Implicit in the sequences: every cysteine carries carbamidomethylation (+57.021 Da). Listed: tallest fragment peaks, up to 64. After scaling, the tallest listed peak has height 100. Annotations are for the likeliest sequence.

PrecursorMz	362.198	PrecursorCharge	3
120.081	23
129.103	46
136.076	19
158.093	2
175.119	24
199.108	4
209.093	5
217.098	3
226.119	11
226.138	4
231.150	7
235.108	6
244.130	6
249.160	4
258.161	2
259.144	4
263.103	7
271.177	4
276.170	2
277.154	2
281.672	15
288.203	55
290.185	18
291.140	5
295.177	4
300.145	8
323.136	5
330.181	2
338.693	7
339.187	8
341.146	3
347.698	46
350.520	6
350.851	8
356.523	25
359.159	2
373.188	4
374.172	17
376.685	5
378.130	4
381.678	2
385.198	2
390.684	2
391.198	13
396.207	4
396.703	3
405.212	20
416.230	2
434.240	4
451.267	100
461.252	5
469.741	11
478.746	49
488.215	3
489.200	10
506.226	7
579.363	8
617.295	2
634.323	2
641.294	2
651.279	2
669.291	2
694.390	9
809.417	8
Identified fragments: {"175.12": "y1 +R", "288.20": "y2 +L", "451.27": "y3 +Y", "226.14": "y3^2+", "579.36": "y4 +K", "290.19": "y4^2+", "694.39": "y5 +D", "347.70": "y5^2+", "809.42": "y6 +D", "405.21": "y6^2+", "478.75": "y7^2+ +F", "276.17": "b2 +KF", "391.20": "b3 +D", "506.23": "b4 +D", "634.32": "b5 +K", "158.09": "y1-NH3", "271.18": "y2-NH3", "434.24": "y3-NH3", "281.67": "y4-NH3^2+", "338.69": "y5-H2O^2+", "339.19": "y5-NH3^2+", "396.21": "y6-H2O^2+", "396.70": "y6-NH3^2+", "469.74": "y7-H2O^2+", "258.16": "b2-H2O", "259.14": "b2-NH3", "373.19": "b3-H2O", "374.17": "b3-NH3", "488.22": "b4-H2O", "489.20": "b4-NH3", "617.30": "b5-NH3", "390.68": "b6-NH3^2+", "356.52": "prec-NH3^3+", "235.11": "internal-FD-CO", "244.13": "internal-DK", "249.16": "internal-YL-CO", "263.10": "internal-FD", "277.15": "internal-YL", "359.16": "internal-DDK", "378.13": "internal-FDD", "120.08": "immonium F", "136.08": "immonium Y"}
Peptide: KFDDKYLR (confidence 99%)
Intensity explained: 80%; Bonds covered: 7 of 7; Residues whose order the peaks leave open: none

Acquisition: The sample: run type: standard. Fragmentation used: HCD. No biological sample was used; the peptides were synthesised.